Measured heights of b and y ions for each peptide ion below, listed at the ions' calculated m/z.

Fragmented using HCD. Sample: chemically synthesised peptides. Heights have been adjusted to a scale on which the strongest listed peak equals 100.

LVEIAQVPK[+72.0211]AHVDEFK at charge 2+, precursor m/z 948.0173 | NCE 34
peak 147.113 10 [y1]
peak 213.160 38 [b2]
peak 294.181 7 [y2]
peak 342.202 51 [b3]
peak 423.224 3 [y3]
peak 455.286 10 [b4]
peak 526.324 8 [b5]
peak 538.251 6 [y4]
peak 571.796 5 [y9^2]
peak 621.330 2 [y10^2]
peak 637.319 6 [y5]
peak 654.382 8 [b6]
peak 753.451 4 [b7]
peak 774.378 17 [y6]
peak 777.420 31 [y13^2]
peak 845.415 14 [y7]
peak 1045.531 6 [y8]
peak 1142.584 100 [y9]
peak 1241.652 20 [y10]
peak 1369.711 5 [y11]
peak 1440.748 17 [y12]
peak 1553.832 3 [y13]
peak 1682.875 2 [y14]

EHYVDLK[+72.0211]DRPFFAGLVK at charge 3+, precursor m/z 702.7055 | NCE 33
peak 147.113 70 [y1]
peak 244.166 2 [y5^2]
peak 246.181 47 [y2]
peak 267.109 100 [b2]
peak 359.265 4 [y3]
peak 391.234 3 [y7^2]
peak 416.287 11 [y4]
peak 430.172 47 [b3]
peak 487.324 6 [y5]
peak 517.811 7 [y9^2]
peak 529.241 6 [b4]
peak 614.801 3 [b9^2]
peak 634.392 3 [y6]
peak 644.267 4 [b5]
peak 663.328 2 [b10^2]
peak 675.382 5 [y11^2]
peak 731.924 27 [y12^2]
peak 736.862 5 [b11^2]
peak 789.438 35 [y13^2]
peak 810.396 14 [b12^2]
peak 838.972 45 [y14^2]
peak 874.426 19 [b14^2]
peak 878.513 7 [y8]
peak 920.504 73 [y15^2]
peak 930.968 3 [b15^2]
peak 1034.615 9 [y9]
peak 1149.641 3 [y10]
peak 1577.869 3 [y13]

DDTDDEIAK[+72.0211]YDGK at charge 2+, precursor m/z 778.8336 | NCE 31
peak 147.113 24 [y1]
peak 204.134 59 [y2]
peak 231.061 57 [b2]
peak 319.161 44 [y3]
peak 332.109 42 [b3]
peak 377.193 6 [y6^2]
peak 447.136 13 [b4]
peak 482.225 75 [y4]
peak 562.163 12 [b5]
peak 663.807 1 [y11^2]
peak 682.341 41 [y5]
peak 691.205 12 [b6]
peak 753.378 100 [y6]
peak 804.289 3 [b7]
peak 866.462 52 [y7]
peak 875.326 10 [b8]
peak 995.504 21 [y8]
peak 1110.531 24 [y9]
peak 1225.558 15 [y10]
peak 1326.606 5 [y11]

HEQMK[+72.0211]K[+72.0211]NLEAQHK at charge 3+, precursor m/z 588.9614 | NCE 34
peak 147.113 11 [y1]
peak 242.137 2 [y4^2]
peak 267.109 43 [b2]
peak 284.172 55 [y2]
peak 306.659 1 [y5^2]
peak 363.201 6 [y6^2]
peak 395.167 33 [b3]
peak 412.230 11 [y3]
peak 420.222 2 [y7^2]
peak 463.724 10 [b6^2]
peak 483.267 51 [y4]
peak 520.280 3 [y8^2]
peak 520.745 6 [b7^2]
peak 526.208 45 [b4]
peak 577.287 16 [b8^2]
peak 612.310 74 [y5]
peak 620.338 5 [y9^2]
peak 641.808 1 [b9^2]
peak 725.394 46 [y6]
peak 726.324 100 [b5]
peak 814.409 2 [y12^2]
peak 839.437 57 [y7]
peak 926.440 37 [b6]
peak 1039.553 23 [y8]
peak 1040.483 29 [b7]
peak 1153.567 4 [b8]
peak 1239.669 3 [y9]
peak 1282.610 2 [b9]
peak 1353.647 2 [b10]
peak 1481.705 2 [b11]

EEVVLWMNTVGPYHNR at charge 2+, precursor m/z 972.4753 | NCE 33
peak 175.119 20 [y1]
peak 259.092 62 [b2]
peak 289.162 11 [y2]
peak 358.161 72 [b3]
peak 426.221 17 [y3]
peak 457.229 29 [b4]
peak 570.313 8 [b5]
peak 686.337 21 [y5]
peak 687.822 5 [y11^2]
peak 743.358 62 [y6]
peak 744.364 10 [y12^2]
peak 756.393 6 [b6]
peak 842.427 23 [y7]
peak 843.433 7 [y14^2]
peak 943.474 31 [y8]
peak 1057.517 63 [y9]
peak 1188.558 95 [y10]
peak 1374.637 100 [y11]
peak 1487.721 63 [y12]
peak 1586.790 15 [y13]

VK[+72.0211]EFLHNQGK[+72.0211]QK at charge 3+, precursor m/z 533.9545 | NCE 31
peak 138.089 2 [y2^2]
peak 147.113 100 [y1]
peak 275.171 13 [y2]
peak 300.192 44 [b2]
peak 387.709 4 [y6^2]
peak 413.727 5 [b6^2]
peak 429.234 11 [b3]
peak 456.238 36 [y7^2]
peak 470.748 7 [b7^2]
peak 475.287 9 [y3]
peak 512.780 36 [y8^2]
peak 532.309 22 [y4]
peak 563.288 2 [b9^2]
peak 576.303 10 [b4]
peak 586.315 19 [y9^2]
peak 650.836 83 [y10^2]
peak 660.367 11 [y5]
peak 663.346 2 [b10^2]
peak 689.387 4 [b5]
peak 727.375 9 [b11^2]
peak 750.894 96 [y11^2]
peak 774.410 36 [y6]
peak 911.469 30 [y7]
peak 1024.553 9 [y8]
peak 1125.569 2 [b9]
peak 1171.622 8 [y9]

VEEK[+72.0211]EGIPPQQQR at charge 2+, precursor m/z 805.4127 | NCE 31
peak 175.119 28 [y1]
peak 229.118 8 [b2]
peak 303.178 3 [y2]
peak 358.161 5 [b3]
peak 377.204 7 [y6^2]
peak 429.216 1 [b7^2]
peak 431.236 2 [y3]
peak 526.269 3 [b9^2]
peak 558.277 7 [b4]
peak 590.298 1 [b10^2]
peak 626.836 1 [y10^2]
peak 656.347 8 [y5]
peak 687.320 1 [b5]
peak 691.357 1 [y11^2]
peak 753.400 100 [y6]
peak 857.425 5 [b7]
peak 866.484 2 [y7]
peak 923.506 17 [y8]
peak 1052.548 7 [y9]
peak 1252.664 1 [y10]
peak 1381.707 1 [y11]

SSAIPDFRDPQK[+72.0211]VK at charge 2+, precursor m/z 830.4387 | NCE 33
peak 147.113 15 [y1]
peak 175.071 5 [b2]
peak 246.108 51 [b3]
peak 246.181 9 [y2]
peak 359.193 5 [b4]
peak 446.297 7 [y3]
peak 545.306 19 [y8^2]
peak 651.346 28 [y10^2]
peak 671.409 35 [y5]
peak 743.407 3 [y12^2]
peak 786.436 2 [y6]
peak 786.923 2 [y13^2]
peak 874.442 3 [b8]
peak 942.537 2 [y7]
peak 989.469 34 [b9]
peak 1089.605 33 [y8]
peak 1204.632 5 [y9]
peak 1214.580 8 [b11]
peak 1301.685 100 [y10]
peak 1414.696 8 [b12]
peak 1485.806 4 [y12]
peak 1513.765 5 [b13]